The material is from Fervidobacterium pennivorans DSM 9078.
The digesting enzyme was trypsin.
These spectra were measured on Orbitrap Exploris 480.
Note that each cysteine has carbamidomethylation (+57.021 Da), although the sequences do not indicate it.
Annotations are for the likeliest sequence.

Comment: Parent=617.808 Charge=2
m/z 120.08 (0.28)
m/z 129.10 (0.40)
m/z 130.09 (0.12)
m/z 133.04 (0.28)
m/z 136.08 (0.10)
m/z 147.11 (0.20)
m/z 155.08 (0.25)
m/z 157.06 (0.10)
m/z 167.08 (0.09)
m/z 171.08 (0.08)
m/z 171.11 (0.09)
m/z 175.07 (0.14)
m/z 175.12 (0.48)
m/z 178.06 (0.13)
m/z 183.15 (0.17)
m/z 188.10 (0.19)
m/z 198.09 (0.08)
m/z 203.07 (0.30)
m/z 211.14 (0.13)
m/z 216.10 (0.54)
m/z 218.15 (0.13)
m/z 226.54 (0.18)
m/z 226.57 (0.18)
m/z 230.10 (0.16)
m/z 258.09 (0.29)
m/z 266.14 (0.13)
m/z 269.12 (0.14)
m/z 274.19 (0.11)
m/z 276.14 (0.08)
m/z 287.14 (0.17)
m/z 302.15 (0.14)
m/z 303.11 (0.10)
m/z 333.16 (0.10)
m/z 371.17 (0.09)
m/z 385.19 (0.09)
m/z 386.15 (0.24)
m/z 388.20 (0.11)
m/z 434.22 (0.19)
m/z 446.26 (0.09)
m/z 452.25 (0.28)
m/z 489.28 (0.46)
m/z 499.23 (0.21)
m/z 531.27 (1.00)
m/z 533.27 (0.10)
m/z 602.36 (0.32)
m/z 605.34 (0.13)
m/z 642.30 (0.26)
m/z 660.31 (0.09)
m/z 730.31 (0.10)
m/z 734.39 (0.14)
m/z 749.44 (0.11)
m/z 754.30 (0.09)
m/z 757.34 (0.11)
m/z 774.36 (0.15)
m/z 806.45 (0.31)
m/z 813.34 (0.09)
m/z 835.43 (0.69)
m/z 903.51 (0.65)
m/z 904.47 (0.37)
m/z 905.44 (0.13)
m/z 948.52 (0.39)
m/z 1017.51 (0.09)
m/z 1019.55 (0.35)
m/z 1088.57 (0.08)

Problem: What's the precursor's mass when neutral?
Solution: The value is 1233.601 Da, the product of (m/z − 1.00728) and 2.

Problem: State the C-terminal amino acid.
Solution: Residue: arginine (R).

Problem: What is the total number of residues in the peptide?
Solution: Its length is 12 residues.

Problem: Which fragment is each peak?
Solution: y1 +R (175.12), y5 (489.28), y6 +I (602.36), y7 +F (749.44), y8 +G (806.45), y9 +P (903.51), y9^2 (452.25), b2 +SD (203.07), a2 (175.07), int PGF (302.15), F immonium (120.08)

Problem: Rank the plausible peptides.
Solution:
- SDEPGFIGSVAR, 0.99

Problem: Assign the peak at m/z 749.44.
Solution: What appears at m/z 749.44 is y7, namely the last 7 residues (FIGSVAR), charge 1+.